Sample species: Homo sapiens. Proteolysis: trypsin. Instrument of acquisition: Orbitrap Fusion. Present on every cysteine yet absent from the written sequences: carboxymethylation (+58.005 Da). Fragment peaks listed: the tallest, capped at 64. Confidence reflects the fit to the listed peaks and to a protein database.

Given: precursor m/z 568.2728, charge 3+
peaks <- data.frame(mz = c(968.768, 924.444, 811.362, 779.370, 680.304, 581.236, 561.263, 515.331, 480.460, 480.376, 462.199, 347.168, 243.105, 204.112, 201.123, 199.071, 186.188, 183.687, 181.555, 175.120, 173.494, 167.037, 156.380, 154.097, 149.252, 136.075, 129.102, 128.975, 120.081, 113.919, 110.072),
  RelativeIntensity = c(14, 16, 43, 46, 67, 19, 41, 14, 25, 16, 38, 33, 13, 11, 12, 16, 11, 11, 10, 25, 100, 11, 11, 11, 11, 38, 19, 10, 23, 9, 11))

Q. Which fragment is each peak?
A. 680.304 (b_6) | 779.370 (b_7) | 811.362 (y_7) | 561.263 (y_5) | 462.199 (y_4) | 136.075 (immonium Y) | 347.168 (y_3) | 175.120 (y_1) | 581.236 (b_5) | 924.444 (y_8) | 201.123 (internal LS) | 110.072 (immonium H)

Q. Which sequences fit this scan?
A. HQDEAVVLSYVN[+0.9840]GDR [high]

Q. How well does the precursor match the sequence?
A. The calculated m/z comes out at 568.2726, for an error of +0.4 ppm.

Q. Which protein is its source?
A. Cation-independent mannose-6-phosphate receptor (IGF2R, P11717), residues 1878 to 1892.